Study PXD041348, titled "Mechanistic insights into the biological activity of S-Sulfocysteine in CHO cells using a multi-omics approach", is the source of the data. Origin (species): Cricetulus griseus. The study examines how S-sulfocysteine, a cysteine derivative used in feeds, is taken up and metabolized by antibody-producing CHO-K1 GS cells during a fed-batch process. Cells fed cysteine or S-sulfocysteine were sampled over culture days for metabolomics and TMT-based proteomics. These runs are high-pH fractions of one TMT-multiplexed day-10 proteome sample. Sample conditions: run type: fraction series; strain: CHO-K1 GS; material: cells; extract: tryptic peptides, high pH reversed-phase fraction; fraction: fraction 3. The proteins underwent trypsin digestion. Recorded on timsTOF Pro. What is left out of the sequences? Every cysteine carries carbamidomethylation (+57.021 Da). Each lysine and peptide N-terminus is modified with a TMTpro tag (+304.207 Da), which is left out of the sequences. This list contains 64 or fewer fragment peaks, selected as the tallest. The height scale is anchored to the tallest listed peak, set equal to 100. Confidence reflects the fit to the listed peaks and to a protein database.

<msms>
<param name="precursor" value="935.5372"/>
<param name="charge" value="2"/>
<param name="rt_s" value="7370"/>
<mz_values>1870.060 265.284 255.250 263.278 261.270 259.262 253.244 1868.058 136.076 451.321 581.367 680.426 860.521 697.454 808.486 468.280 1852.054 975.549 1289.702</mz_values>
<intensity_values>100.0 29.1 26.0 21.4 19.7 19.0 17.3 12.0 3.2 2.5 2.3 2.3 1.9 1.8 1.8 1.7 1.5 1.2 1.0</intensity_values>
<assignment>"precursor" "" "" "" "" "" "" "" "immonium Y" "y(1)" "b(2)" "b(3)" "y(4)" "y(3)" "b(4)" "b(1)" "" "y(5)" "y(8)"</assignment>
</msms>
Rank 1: YIVQSDYFVK
Chance of being right: 0.90
Lower-ranked matches: none in contention
Calculated mass: 1869.0533 Da
Precursor error: +3.5 ppm
Bonds covered: 8 of 9
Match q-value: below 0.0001
Neutral mass: 1869.060 Da